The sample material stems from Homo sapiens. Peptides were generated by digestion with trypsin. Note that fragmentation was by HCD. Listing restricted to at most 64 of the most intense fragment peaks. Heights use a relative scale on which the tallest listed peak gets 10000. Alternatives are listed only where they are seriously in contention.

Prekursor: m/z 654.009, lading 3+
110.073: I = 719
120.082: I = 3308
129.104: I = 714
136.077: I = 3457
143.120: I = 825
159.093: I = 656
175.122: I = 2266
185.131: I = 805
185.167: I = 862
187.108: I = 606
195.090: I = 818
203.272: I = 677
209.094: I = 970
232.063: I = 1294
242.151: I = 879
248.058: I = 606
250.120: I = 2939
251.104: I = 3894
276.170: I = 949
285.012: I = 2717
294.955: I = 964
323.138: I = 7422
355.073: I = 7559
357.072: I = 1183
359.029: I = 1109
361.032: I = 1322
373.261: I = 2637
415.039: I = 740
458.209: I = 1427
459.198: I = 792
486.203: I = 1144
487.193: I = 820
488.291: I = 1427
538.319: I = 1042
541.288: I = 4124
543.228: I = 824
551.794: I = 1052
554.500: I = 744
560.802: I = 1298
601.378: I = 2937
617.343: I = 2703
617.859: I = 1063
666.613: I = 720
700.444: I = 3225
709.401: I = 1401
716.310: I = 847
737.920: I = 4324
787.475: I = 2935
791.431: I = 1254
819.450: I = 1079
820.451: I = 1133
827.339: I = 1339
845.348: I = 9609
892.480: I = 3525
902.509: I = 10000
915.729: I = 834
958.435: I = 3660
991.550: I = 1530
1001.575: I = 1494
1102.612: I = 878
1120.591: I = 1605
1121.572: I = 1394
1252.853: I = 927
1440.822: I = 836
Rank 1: [Gln->pyro-Glu]-QPNYGLAIEVTHLHQTR [0.99]
Share of listed intensity explained: 34% | Bond coverage: 12 of 16 | Protein's organism: Homo sapiens | Precursor neutral mass: 1959.005 Da | Order not fixed by the main ion series: Q1-P2, L6-A7, H12-L13, H14-Q15
Interpreted peaks: {"323.138": "b3", "737.920": "y13 2+", "541.288": "y4", "892.480": "y7", "136.077": "Y immonium", "617.343": "y10 2+", "175.122": "y1", "1120.591": "y9", "991.550": "y8", "458.209": "a4", "709.401": "y12 2+", "560.802": "y9 2+", "791.431": "y6", "486.203": "b4", "819.450": "y14 2+", "551.794": "y9-H2O 2+", "209.094": "b2", "276.170": "y2", "242.151": "int. GLA", "543.228": "b5", "110.073": "H immonium"}